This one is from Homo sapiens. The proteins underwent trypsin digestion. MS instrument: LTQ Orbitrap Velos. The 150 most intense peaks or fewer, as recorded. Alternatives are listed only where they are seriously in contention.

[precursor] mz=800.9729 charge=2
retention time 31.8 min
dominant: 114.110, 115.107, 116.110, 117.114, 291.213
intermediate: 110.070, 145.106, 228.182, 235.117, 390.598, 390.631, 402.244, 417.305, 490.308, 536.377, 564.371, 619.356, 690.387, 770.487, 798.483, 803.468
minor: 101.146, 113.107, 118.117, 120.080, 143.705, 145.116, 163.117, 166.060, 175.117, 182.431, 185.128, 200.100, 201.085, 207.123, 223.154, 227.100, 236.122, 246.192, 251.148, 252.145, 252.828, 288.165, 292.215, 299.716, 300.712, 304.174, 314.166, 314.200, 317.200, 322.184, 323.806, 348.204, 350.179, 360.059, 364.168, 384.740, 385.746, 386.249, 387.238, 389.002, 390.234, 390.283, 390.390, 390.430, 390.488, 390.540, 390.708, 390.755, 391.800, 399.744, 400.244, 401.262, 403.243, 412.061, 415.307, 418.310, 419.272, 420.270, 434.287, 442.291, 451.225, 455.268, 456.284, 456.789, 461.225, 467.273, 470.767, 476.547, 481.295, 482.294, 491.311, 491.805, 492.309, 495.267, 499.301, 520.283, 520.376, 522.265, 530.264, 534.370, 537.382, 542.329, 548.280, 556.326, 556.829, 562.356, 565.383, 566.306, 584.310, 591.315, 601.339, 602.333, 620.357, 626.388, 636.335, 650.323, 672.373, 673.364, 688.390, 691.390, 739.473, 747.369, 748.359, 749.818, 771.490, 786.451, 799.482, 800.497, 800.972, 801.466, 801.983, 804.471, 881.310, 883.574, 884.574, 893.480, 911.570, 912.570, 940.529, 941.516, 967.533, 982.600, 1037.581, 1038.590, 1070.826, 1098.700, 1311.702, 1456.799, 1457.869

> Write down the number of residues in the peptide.
Its length is 10 residues.

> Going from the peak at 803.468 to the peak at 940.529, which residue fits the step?
The gap is 137.061, which matches histidine (H), residue mass 137.059.

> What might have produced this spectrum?
(itraq4)-K(itraq4)FPHLAEAQK(itraq4)
Chance of being right: 0.90

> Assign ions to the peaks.
- immonium H, 110.07
- reporter, 114.11
- reporter, 115.11
- reporter, 116.11
- reporter, 117.11
- reporter isotope, 118.12
- immonium F, 120.08
- internal LA, 185.13
- internal AQ, 200.10
- internal AE, 201.09
- internal PH-CO, 207.12
- internal HL-CO, 223.15
- internal PH, 235.12
- internal PH isotope, 236.12
- internal HL, 251.15
- y1, 291.21
- y1 isotope, 292.22
- internal HLA, 322.18
- internal PHL, 348.20
- y2-H2O, 401.26
- b1, 417.31
- b1 isotope, 418.31
- y2, 419.27
- internal HLAE, 451.23
- b5++, 456.28
- b5++ isotope, 456.79
- y7++, 470.77
- y3, 490.31
- y3 isotope, 491.31
- b6++, 491.81
- b6++ isotope, 492.31
- internal FPHL, 495.27
- a2, 536.38
- a2 isotope, 537.38
- internal PHLAE, 548.28
- b7++, 556.33
- b7++ isotope, 556.83
- b2, 564.37
- y9-NH3++, 584.31
- y4-H2O, 601.34
- y4, 619.36
- y4 isotope, 620.36
- y5-H2O, 672.37
- y5-NH3, 673.36
- y5, 690.39
- y5 isotope, 691.39
- a4, 770.49
- a4 isotope, 771.49
- y6-NH3, 786.45
- b4, 798.48
- b4 isotope, 799.48
- prec++, 800.97
- y6, 803.47
- y6 isotope, 804.47
- a5, 883.57
- a5 isotope, 884.57
- b5, 911.57
- b5 isotope, 912.57
- y7, 940.53
- b6, 982.60
- y8, 1037.58
- y8 isotope, 1038.59

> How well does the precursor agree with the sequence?
Computed m/z 800.9804, giving -9.4 ppm error.